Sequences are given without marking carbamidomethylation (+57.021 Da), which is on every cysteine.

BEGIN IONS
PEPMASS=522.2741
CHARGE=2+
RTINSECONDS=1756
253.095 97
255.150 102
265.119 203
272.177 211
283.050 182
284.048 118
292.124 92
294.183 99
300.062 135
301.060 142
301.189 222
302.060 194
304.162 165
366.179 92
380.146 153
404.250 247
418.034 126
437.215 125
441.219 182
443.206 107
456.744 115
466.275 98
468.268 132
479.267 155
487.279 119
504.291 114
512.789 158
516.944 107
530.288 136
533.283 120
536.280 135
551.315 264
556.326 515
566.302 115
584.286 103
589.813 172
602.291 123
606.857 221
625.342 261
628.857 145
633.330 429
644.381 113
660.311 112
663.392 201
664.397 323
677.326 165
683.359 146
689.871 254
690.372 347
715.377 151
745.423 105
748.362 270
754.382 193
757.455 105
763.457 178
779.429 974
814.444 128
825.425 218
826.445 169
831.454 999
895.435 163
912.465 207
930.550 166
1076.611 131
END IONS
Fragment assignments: y4 (551.315) | y5 +L (664.397) | y6 +D (779.429) | b2 +TY (265.119) | b3 +D (380.146)
Top candidate: TYDLQYIK
Confidence: 90%
PTMs: none; Elemental formula: C49H74N10O15; Calculated mass: 1042.5335 Da; Precursor error: +0.1 ppm; Explained intensity: 15%; Cleavages seen: 3 of 7; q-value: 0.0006; Neutral mass: 1042.534 Da; Residues the ladder does not order: T1-Y2, Q5-K8

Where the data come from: The digestion used trypsin. MS2 spectra: HCD, acquired on Orbitrap Exploris 480.